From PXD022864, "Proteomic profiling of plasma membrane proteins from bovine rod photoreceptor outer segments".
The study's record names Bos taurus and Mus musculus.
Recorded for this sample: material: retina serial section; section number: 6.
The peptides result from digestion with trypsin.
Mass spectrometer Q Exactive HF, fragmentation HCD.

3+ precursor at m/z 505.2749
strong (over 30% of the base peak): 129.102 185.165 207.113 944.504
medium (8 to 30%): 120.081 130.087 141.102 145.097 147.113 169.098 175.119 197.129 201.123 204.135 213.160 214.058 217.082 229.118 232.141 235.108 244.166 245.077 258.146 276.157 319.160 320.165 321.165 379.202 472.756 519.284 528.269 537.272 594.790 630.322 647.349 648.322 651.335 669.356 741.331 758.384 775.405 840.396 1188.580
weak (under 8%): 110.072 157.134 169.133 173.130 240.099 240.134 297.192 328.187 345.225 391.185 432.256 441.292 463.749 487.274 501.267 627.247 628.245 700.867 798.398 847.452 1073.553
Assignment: LVIDEPAKEKN[+0.9840]EK 99%
Mods: deamidation on N11
Calculated mass: 1512.8035 Da
Error: -0.4 ppm
Matched intensity: 60%
Protein: Hepatoma-derived growth factor (Hdgf, P51859)
Order not shown by the fragments: A7-K8
Annotation: {"185.165": "a2", "944.504": "y8", "129.102": "y1-H2O", "519.284": "y4", "213.160": "b2", "651.335": "y11^2", "229.118": "int(ID)", "472.756": "y8^2", "147.113": "y1", "528.269": "y9-H2O^2", "258.146": "y2-H2O", "201.123": "int(ID-CO)", "169.098": "int(PA)", "1188.580": "y10", "594.790": "y10^2", "276.157": "y2", "141.102": "int(PA-CO)", "245.077": "int(DE)", "217.082": "int(DE-CO)", "669.356": "int(PAKEKN[+0.9840])", "537.272": "y9^2", "130.087": "y1-NH3", "648.322": "y5", "463.749": "y8-H2O^2", "700.867": "y12^2", "847.452": "y7", "391.185": "y3", "328.187": "int(VID)", "297.192": "int(PAK)", "1073.553": "y9", "501.267": "y4-H2O"}